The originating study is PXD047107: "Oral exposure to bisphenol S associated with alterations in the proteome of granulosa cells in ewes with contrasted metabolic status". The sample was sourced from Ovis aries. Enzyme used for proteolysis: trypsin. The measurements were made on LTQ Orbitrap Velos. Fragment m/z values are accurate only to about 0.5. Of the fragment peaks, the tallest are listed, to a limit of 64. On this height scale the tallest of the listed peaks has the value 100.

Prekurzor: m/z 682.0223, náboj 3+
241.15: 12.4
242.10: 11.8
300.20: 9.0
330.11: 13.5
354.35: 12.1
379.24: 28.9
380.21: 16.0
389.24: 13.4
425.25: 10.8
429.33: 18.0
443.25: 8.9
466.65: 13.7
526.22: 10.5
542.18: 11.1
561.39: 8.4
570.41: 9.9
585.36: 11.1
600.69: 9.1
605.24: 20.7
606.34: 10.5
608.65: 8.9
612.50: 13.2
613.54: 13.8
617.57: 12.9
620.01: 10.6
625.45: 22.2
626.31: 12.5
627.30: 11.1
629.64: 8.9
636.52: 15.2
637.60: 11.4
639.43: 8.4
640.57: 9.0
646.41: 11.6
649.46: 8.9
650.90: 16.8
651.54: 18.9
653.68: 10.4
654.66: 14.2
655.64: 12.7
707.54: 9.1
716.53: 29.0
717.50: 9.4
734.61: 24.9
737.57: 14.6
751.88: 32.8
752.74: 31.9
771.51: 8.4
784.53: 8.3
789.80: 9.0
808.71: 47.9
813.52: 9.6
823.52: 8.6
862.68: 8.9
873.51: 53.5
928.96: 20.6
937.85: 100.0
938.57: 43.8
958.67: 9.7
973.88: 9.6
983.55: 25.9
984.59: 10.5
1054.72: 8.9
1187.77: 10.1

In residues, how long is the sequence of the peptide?
Number of residues: 18.

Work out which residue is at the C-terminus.
Residue: lysine (K).

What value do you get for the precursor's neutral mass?
Take the m/z, subtract 1.00728, multiply what remains by 3, and you get 2043.045 Da.

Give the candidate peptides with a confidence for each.
VAEELALEQAKKESENQK (prob. 99%)

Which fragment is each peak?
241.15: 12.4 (n/a)
242.10: 11.8 (n/a)
300.20: 9.0 (b3)
330.11: 13.5 (n/a)
354.35: 12.1 (n/a)
379.24: 28.9 (n/a)
380.21: 16.0 (n/a)
389.24: 13.4 (y3)
425.25: 10.8 (n/a)
429.33: 18.0 (b4)
443.25: 8.9 (n/a)
466.65: 13.7 (n/a)
526.22: 10.5 (n/a)
542.18: 11.1 (b5)
561.39: 8.4 (n/a)
570.41: 9.9 (n/a)
585.36: 11.1 (n/a)
600.69: 9.1 (n/a)
605.24: 20.7 (y5)
606.34: 10.5 (y5 isotope)
608.65: 8.9 (n/a)
612.50: 13.2 (n/a)
613.54: 13.8 (b6)
617.57: 12.9 (n/a)
620.01: 10.6 (n/a)
625.45: 22.2 (n/a)
626.31: 12.5 (n/a)
627.30: 11.1 (n/a)
629.64: 8.9 (n/a)
636.52: 15.2 (n/a)
637.60: 11.4 (n/a)
639.43: 8.4 (n/a)
640.57: 9.0 (n/a)
646.41: 11.6 (n/a)
649.46: 8.9 (n/a)
650.90: 16.8 (n/a)
651.54: 18.9 (n/a)
653.68: 10.4 (n/a)
654.66: 14.2 (n/a)
655.64: 12.7 (n/a)
707.54: 9.1 (n/a)
716.53: 29.0 (n/a)
717.50: 9.4 (n/a)
734.61: 24.9 (y6)
737.57: 14.6 (n/a)
751.88: 32.8 (y13^2+)
752.74: 31.9 (n/a)
771.51: 8.4 (n/a)
784.53: 8.3 (n/a)
789.80: 9.0 (n/a)
808.71: 47.9 (y14^2+)
813.52: 9.6 (n/a)
823.52: 8.6 (n/a)
862.68: 8.9 (y7)
873.51: 53.5 (n/a)
928.96: 20.6 (n/a)
937.85: 100.0 (y16^2+)
938.57: 43.8 (n/a)
958.67: 9.7 (n/a)
973.88: 9.6 (n/a)
983.55: 25.9 (b9)
984.59: 10.5 (b9 isotope)
1054.72: 8.9 (b10)
1187.77: 10.1 (n/a)

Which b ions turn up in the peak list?
b3, b4, b5, b6, b9 and b10.

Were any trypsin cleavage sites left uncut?
The sequence shows 2: after K11 and K12.

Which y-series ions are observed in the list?
y3, y5, y6, y7, y13, y14 and y16.

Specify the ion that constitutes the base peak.
The ion at m/z 937.85 is y16^2+, corresponding to the last 16 residues (EELALEQAKKESENQK), charge 2+.